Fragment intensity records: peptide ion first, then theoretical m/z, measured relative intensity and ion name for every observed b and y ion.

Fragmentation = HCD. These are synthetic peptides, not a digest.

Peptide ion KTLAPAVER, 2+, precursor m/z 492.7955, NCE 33
(175.119;207) (y1)
(230.150;88) (b2)
(256.166;2) (b5++)
(286.164;97) (y5++)
(304.162;21) (y2)
(321.682;12) (y6++)
(343.234;33) (b3)
(403.230;23) (y3)
(414.271;85) (b4)
(474.267;43) (y4)
(571.320;1000) (y5)
(582.361;7) (b6)
(642.357;473) (y6)
(681.429;7) (b7)
(755.441;721) (y7)
(810.472;5) (b8)
(856.489;660) (y8)

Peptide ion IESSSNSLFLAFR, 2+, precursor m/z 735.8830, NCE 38
(175.119;632) (y1)
(243.134;718) (b2)
(322.187;234) (y2)
(330.166;114) (b3)
(393.224;396) (y3)
(506.309;417) (y4)
(653.377;911) (y5)
(705.305;29) (b7)
(766.461;289) (y6)
(853.493;406) (y7)
(967.536;318) (y8)
(1054.568;360) (y9)
(1141.600;312) (y10)
(1228.632;1000) (y11)
(1357.675;216) (y12)

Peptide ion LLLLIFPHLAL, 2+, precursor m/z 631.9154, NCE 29
(227.175;1000) (b2)
(340.259;466) (b3)
(453.344;271) (b4)
(550.335;420) (y5)
(697.403;429) (y6)
(810.487;276) (y7)
(1036.655;421) (y9)

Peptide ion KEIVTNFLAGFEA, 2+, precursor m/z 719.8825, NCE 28
(219.098;296) (y2)
(258.145;68) (b2)
(366.166;117) (y3)
(371.229;138) (b3)
(416.732;77) (b7++)
(423.187;81) (y4)
(470.297;237) (b4)
(473.274;156) (b8++)
(494.225;208) (y5)
(508.792;170) (b9++)
(537.303;289) (b10++)
(571.345;128) (b5)
(607.309;100) (y6)
(675.359;182) (b12++)
(685.388;118) (b6)
(832.456;389) (b7)
(945.540;546) (b8)
(969.468;56) (y9)
(1016.578;632) (b9)
(1073.599;1000) (b10)
(1220.667;511) (b11)

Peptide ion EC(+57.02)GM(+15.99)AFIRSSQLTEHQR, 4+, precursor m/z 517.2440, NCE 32
(175.119;228) (y1)
(220.622;161) (y3++)
(290.081;88) (b2)
(303.178;173) (y2)
(335.667;156) (y5++)
(392.209;94) (y6++)
(414.550;107) (y10+++)
(440.236;339) (y3)
(452.244;202) (y11+++)
(501.267;372) (y12+++)
(524.946;753) (y13+++)
(569.279;378) (y4)
(573.958;150) (y14+++)
(592.965;526) (y15+++)
(621.321;110) (y10++)
(646.309;120) (y16+++)
(670.327;591) (y5)
(677.863;306) (y11++)
(751.397;516) (y12++)
(783.411;205) (y6)
(786.916;1000) (y13++)
(911.469;31) (y7)

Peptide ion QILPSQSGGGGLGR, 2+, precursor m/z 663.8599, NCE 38
(175.119;131) (y1)
(242.150;280) (b2)
(355.234;39) (b3)
(486.746;80) (y11++)
(516.289;43) (y6)
(573.310;95) (y7)
(660.342;175) (y8)
(788.401;88) (y9)
(875.433;216) (y10)
(972.486;1000) (y11)
(1085.570;200) (y12)

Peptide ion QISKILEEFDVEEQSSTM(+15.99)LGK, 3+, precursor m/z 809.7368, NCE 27
(147.113;89) (y1)
(204.134;458) (y2)
(242.150;129) (b2)
(317.218;278) (y3)
(434.216;26) (y8++)
(457.277;33) (b4)
(464.254;166) (y4)
(471.269;24) (b8++)
(498.737;87) (y9++)
(544.803;31) (b9++)
(563.258;39) (y10++)
(565.301;271) (y5)
(570.361;60) (b5)
(602.316;485) (b10++)
(612.792;76) (y11++)
(651.851;185) (b11++)
(652.333;598) (y6)
(683.445;137) (b6)
(716.372;188) (b12++)
(739.365;1000) (y7)
(780.893;86) (b13++)
(812.488;123) (b7)
(844.923;89) (b14++)
(867.424;609) (y8)
(888.439;72) (b15++)
(941.530;159) (b8)
(996.467;754) (y9)
(1088.599;104) (b9)
(1093.530;104) (y19++)
(1125.509;685) (y10)
(1203.626;378) (b10)
(1224.578;99) (y11)
(1302.694;159) (b11)
(1339.605;84) (y12)
(1431.737;98) (b12)

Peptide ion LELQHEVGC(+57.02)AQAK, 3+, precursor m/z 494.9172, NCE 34
(147.113;1000) (y1)
(218.150;416) (y2)
(243.134;544) (b2)
(346.208;127) (y3)
(417.246;229) (y4)
(500.237;750) (y9++)
(564.267;174) (y10++)
(577.276;193) (y5)
(634.298;784) (y6)
(685.330;618) (y12++)
(733.366;583) (y7)
(862.409;523) (y8)
(999.468;275) (y9)

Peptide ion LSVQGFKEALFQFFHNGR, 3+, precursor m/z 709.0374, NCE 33
(175.119;203) (y1)
(201.123;441) (b2)
(232.140;209) (y2)
(242.125;188) (y4++)
(300.192;25) (b3)
(315.659;116) (y5++)
(346.183;311) (y3)
(389.193;182) (y6++)
(428.250;34) (b4)
(453.222;82) (y7++)
(480.761;28) (b9++)
(483.242;661) (y4)
(526.757;184) (y8++)
(618.817;41) (y10++)
(630.311;789) (y5)
(632.340;82) (b6)
(683.339;38) (y11++)
(747.386;224) (y12++)
(748.401;102) (b13++)
(777.379;950) (y6)
(820.920;132) (y13++)
(849.431;531) (y14++)
(905.438;1000) (y7)
(913.460;263) (y15++)
(960.515;263) (b9)
(962.995;149) (y16++)
(1006.510;170) (y17++)
(1052.506;369) (y8)
(1073.599;266) (b10)
(1165.590;110) (y9)
(1220.667;114) (b11)
(1236.627;163) (y10)
(1365.670;116) (y11)

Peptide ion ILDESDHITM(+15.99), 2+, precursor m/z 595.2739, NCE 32
(166.053;191) (y1)
(227.175;315) (b2)
(267.101;188) (y2)
(342.202;88) (b3)
(380.185;32) (y3)
(517.244;135) (y4)
(538.732;20) (y9++)
(632.271;68) (y5)
(673.304;16) (b6)
(719.303;191) (y6)
(810.363;275) (b7)
(848.345;192) (y7)
(923.447;42) (b8)
(963.372;1000) (y8)
(1024.495;27) (b9)
(1076.456;396) (y9)

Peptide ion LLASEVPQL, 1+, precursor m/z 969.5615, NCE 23
(260.160;7) (y2)
(298.213;14) (b3)
(357.213;1000) (y3)
(385.245;6) (b4)
(456.282;90) (y4)
(514.287;94) (b5)
(613.356;593) (b6)
(672.356;16) (y6)
(710.408;20) (b7)
(743.393;12) (y7)